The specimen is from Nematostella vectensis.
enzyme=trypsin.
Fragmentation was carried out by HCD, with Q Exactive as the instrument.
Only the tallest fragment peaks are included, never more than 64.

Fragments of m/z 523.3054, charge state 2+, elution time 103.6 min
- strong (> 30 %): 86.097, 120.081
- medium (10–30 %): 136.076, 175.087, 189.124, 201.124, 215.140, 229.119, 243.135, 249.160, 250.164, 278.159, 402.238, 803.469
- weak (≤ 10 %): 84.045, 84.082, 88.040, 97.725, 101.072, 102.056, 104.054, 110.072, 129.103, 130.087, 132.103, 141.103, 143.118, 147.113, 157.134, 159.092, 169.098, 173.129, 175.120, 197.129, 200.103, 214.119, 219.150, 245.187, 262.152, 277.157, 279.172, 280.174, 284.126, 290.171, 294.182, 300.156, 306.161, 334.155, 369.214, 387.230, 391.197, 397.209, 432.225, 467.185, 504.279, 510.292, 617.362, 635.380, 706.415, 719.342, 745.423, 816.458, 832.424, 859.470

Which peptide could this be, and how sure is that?
- LEPADIIFK [0.99]

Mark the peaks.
{"imm. E-H2O": 84.045, "imm. K-NH3": 84.082, "imm. L/I": 86.097, "imm. D": 88.040, "imm. E": 102.056, "imm. F": 120.081, "y1-H2O": 129.103, "y1-NH3": 130.087, "PA-CO internal": 141.103, "y1": 147.113, "PA internal": 169.098, "DI-CO internal": 201.124, "a2": 215.140, "DI internal": 229.119, "b2": 243.135, "y2-NH3": 277.157, "PAD internal": 284.126, "y2": 294.182, "ADI internal": 300.156, "PADI internal": 397.209, "y7++": 402.238, "PADII internal": 510.292, "y5-H2O": 617.362, "y5": 635.380, "y6": 706.415, "y7": 803.469}

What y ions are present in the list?
y1, y2, y5, y6 and y7.

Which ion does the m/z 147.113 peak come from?
At m/z 147.113 the ion is y1, which denotes the last residue (K), charge 1+.